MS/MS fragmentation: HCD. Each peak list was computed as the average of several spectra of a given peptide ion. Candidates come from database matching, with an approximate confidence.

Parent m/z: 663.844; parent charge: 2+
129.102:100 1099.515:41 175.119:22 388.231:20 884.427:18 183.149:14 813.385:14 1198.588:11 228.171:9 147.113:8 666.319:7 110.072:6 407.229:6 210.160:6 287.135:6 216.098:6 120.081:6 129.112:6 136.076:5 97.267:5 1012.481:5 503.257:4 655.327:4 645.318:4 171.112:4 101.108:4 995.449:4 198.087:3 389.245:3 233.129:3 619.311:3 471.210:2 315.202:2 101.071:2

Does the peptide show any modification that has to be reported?
No modification to report.

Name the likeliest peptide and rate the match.
KVSQAFYDNVR, 99%

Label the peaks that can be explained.
101.071 (immonium Q), 101.108 (a1), 120.081 (immonium F), 129.112 (immonium R), 136.076 (immonium Y), 175.119 (y1), 198.087 (internal SQ-H2O), 210.160 (b2-H2O), 216.098 (internal SQ), 228.171 (b2), 287.135 (internal SQA), 315.202 (b3), 388.231 (y3), 503.257 (y4), 655.327 (prec-NH3²⁺), 666.319 (y5), 813.385 (y6), 884.427 (y7), 995.449 (y8-NH3), 1012.481 (y8), 1099.515 (y9), 1198.588 (y10)

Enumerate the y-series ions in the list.
y1, y3, y4, y5, y6, y7, y8, y9 and y10.

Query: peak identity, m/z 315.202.
The ion observed at m/z 315.202 is b3. It represents the first 3 residues (KVS), charge 1+.

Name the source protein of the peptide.
Diguanylate cyclase DosC (dosC, P0AA89), residues 355 to 365.

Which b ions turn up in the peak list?
b2 and b3.